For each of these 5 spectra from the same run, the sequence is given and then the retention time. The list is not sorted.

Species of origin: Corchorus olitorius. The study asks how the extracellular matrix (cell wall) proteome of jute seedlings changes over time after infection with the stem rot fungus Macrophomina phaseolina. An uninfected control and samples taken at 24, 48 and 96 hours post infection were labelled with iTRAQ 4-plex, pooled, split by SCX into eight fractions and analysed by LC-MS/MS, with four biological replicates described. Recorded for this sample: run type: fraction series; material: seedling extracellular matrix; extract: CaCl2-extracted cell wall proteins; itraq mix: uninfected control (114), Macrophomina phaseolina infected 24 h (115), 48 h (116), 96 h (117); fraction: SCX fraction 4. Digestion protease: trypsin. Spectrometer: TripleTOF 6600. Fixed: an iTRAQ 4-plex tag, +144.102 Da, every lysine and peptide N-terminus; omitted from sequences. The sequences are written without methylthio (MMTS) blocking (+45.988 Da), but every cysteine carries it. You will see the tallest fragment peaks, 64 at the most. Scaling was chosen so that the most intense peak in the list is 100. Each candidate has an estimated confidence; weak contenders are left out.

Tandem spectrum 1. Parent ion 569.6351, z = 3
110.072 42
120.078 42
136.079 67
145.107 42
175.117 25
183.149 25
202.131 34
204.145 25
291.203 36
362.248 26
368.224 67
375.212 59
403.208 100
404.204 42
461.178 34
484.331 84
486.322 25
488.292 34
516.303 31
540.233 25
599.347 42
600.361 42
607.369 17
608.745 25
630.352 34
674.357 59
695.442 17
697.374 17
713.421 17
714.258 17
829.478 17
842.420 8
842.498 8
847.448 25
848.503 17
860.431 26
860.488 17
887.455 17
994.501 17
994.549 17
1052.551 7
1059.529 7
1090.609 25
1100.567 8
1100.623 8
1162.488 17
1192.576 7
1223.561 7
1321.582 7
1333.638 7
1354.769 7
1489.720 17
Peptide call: GSNITGADFTDVPLR (very high, 99%)
Ions assigned: whole tag 145.107; y1 175.117; b1 202.131; y3-NH3 368.224; a3 375.212; b3 403.208; y4 484.331; y5 599.347; b6 674.357; b8-H2O 842.420; b8 860.431; b11 1223.561
RT (min): 20.9

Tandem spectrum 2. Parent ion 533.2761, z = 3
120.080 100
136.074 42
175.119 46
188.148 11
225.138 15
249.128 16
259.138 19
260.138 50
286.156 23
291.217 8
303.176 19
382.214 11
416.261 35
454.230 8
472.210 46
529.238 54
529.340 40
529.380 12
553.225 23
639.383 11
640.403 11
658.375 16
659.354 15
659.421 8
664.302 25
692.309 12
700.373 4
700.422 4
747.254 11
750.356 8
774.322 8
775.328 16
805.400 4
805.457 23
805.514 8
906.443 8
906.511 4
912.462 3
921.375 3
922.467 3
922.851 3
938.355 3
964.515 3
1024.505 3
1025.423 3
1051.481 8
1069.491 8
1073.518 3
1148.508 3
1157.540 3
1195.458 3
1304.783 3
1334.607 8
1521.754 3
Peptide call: DPDGYTFELIQR (very high, 99%)
Ions assigned: imm(F) 120.080; imm(Y) 136.074; y1 175.119; b1 260.138; y2-NH3 286.156; y2 303.176; y3 416.261; b3 472.210; b4 529.238; y4 529.340; y5 658.375; a5 664.302; b5 692.309; b6-H2O 775.328; y6 805.457; y7 906.511
RT (min): 25.2

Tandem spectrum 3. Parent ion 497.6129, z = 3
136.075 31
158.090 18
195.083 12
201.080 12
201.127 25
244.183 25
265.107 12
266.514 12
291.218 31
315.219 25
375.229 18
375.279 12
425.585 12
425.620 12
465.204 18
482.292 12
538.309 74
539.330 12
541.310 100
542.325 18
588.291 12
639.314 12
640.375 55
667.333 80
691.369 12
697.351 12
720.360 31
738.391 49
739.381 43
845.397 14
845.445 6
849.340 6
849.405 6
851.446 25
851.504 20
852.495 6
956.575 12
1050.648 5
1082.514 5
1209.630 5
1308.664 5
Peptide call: VAPEVIAEYTVR (very high, 99%)
Ions assigned: imm(Y) 136.075; y1-NH3 158.090; b2 315.219; y3 375.229; y4 538.309; b4 541.310; b5 640.375; y5 667.333; y6-H2O 720.360; y6 738.391; y7 851.446
RT (min): 24.1

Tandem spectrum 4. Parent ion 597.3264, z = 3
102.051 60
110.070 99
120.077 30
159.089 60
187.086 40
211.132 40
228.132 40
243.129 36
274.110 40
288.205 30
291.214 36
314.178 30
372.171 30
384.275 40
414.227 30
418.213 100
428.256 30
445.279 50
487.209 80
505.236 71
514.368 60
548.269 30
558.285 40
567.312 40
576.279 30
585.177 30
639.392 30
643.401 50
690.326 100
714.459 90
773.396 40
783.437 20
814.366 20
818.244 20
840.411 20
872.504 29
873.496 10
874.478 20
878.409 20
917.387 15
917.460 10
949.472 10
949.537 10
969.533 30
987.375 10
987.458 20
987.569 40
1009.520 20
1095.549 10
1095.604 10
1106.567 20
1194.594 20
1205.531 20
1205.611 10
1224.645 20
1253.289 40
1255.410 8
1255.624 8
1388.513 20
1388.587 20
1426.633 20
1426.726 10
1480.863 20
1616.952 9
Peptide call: ASDSANLDSAAELLIR (high, 90%)
Ions assigned: y2 288.205; b3 418.213; y8-NH3^2 428.256; b4 505.236; y4 514.368; b5 576.279; y5 643.401; b6 690.326; y6 714.459; y8 872.504; y9-H2O 969.533; b9-H2O 987.458; y9 987.569
RT (min): 32.8

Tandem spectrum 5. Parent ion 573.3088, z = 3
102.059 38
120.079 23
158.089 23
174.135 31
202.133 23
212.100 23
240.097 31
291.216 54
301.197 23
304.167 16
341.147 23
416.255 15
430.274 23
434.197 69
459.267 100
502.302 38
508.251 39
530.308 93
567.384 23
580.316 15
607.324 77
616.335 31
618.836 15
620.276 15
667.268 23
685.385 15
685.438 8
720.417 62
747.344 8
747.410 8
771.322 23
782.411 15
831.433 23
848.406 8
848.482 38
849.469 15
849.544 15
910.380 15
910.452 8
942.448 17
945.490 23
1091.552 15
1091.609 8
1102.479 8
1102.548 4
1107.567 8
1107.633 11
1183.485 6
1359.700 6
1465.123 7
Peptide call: GVTGAPNEQLVGFER (very high, 99%)
Ions assigned: imm(F) 120.079; a1 174.135; b1 202.133; b2 301.197; y2 304.167; internal PNE 341.147; y3-NH3 434.197; b4 459.267; y4 508.251; b5 530.308; y5 607.324; y6 720.417; y7-NH3 831.433; y9 1091.552
RT (min): 17.8